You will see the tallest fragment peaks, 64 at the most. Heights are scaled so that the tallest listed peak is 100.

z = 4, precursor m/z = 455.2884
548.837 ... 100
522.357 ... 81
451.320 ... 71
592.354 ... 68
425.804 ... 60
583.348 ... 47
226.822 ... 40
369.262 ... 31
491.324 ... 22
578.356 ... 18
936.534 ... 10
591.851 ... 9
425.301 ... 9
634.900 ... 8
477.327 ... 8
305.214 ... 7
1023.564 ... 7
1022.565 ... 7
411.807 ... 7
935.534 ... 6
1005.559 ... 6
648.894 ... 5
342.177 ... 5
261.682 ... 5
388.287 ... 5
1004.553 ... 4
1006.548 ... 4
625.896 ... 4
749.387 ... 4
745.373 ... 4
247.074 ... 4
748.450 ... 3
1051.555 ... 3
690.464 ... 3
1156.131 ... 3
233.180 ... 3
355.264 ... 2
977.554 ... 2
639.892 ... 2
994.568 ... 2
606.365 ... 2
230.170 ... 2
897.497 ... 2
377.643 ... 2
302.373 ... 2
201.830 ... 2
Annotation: 451.32 y1 +K[TMTpro]; 522.36 y2 +A; 261.68 y2 2+; 369.26 b1 2+ +[TMTpro]-K[TMTpro]; 425.80 b2 2+ +L; 491.32 b3 2+ +M; 548.84 b4 2+ +D; 592.35 b5 2+ +S; 648.89 b6 2+ +I; 583.35 b5-H2O 2+; 639.89 b6-H2O 2+; 247.07 internal-MD; 305.21 intact tag
Sequence: [TMTpro]-K[TMTpro]LMDSIAK[TMTpro]
P(correct): 99%
PTMs: a TMTpro tag on the N-terminus, a TMTpro tag on K1 and a TMTpro tag on K8
Precursor mass error: -1.2 ppm
Intensity explained: 72%
Bond coverage: 7 of 7
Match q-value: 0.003
Precursor neutral mass: 1817.124 Da

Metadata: For digestion, trypsin was used. The data come from Orbitrap Fusion Lumos.